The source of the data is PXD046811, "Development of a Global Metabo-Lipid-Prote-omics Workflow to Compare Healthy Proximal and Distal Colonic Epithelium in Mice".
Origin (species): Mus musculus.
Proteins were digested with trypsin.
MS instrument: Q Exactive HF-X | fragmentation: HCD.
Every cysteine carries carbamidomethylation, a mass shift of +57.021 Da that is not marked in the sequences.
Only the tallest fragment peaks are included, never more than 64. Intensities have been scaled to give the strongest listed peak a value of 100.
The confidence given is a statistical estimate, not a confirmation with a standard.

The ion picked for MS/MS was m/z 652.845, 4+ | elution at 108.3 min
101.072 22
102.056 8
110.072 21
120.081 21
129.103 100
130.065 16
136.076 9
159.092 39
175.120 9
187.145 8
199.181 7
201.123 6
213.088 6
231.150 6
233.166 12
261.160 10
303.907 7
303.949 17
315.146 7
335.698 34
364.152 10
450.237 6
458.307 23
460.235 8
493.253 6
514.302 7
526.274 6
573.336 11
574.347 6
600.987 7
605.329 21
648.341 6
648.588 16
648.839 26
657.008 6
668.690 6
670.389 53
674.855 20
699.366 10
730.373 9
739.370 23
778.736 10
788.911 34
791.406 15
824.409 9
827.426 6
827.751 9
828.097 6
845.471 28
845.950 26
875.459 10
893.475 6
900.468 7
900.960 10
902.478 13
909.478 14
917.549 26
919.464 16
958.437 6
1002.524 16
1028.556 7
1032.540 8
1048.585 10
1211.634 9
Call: KFDTLWQLVEHYSYKPDGLLR (firm, 99%)
Formula: C123H182N30O33 | Theoretical neutral mass: 2607.3486 Da | Backbone bonds with an ion: 14 of 20 | Protein match: Tyrosine-protein kinase SYK (Syk, P48025) | Precursor neutral mass: 2607.351 Da
Annotated peaks: 101.072 is Q immonium, 102.056 is E immonium, 110.072 is H immonium, 120.081 is F immonium, 136.076 is Y immonium, 159.092 is W immonium, 175.120 is y1, 213.088 is internal PD, 315.146 is internal WQ, 335.698 is y6++, 364.152 is internal FDT, 450.237 is y11+++, 458.307 is y4, 460.235 is b7++, 493.253 is y12+++, 526.274 is y13+++, 573.336 is y5, 605.329 is b5, 648.341 is parent-H2O++++, 648.588 is parent-NH3++++, 648.839 is parent-NH3++++ isotope, 668.690 is y16+++, 670.389 is y6, 674.855 is y11++, 699.366 is b11++, 730.373 is y12-H2O++, 739.370 is y12++, 788.911 is y13++, 791.406 is b6, 824.409 is b13++, 827.426 is y20+++, 900.468 is y15-H2O++, 900.960 is y15-NH3++, 909.478 is y15++, 919.464 is b7, 1002.524 is y16++, 1032.540 is b8, 1048.585 is y9, 1211.634 is y10